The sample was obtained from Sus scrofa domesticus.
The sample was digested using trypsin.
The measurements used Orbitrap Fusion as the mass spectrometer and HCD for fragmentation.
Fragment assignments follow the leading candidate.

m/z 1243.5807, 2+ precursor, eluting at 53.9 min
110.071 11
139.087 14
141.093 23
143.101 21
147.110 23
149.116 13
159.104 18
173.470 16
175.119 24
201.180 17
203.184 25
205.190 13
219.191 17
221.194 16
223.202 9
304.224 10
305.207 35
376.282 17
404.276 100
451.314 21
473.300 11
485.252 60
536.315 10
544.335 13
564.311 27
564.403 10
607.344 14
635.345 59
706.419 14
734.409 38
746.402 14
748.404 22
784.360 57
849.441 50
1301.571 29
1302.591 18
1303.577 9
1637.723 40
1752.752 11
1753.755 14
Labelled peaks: y1 175.119; y3 485.252; y6 784.360; y11 1301.571; y15 1637.723; y16 1752.752; b1 404.276; b2 564.311; b3 635.345; b4 734.409; b5 849.441; a1 376.282; a2 536.315; a3 607.344; a4 706.419; imm H 110.071; y16+i 1753.755
Candidate sequences:
- [iTRAQ8plex]-VC[Carbamidomethyl]AVN[Deamidated]AAGHGPFSEPSDFYR 90%
PTMs: an iTRAQ 8-plex tag on the N-terminus, carbamidomethylation on C2 and deamidation on N5
Elemental formula: C103[13C]7H160N29[15N]O34S
Calculated mass: 2485.1639 Da
Error: -6.9 ppm
Intensity explained: 59%
Backbone bonds with an ion: 9 of 19
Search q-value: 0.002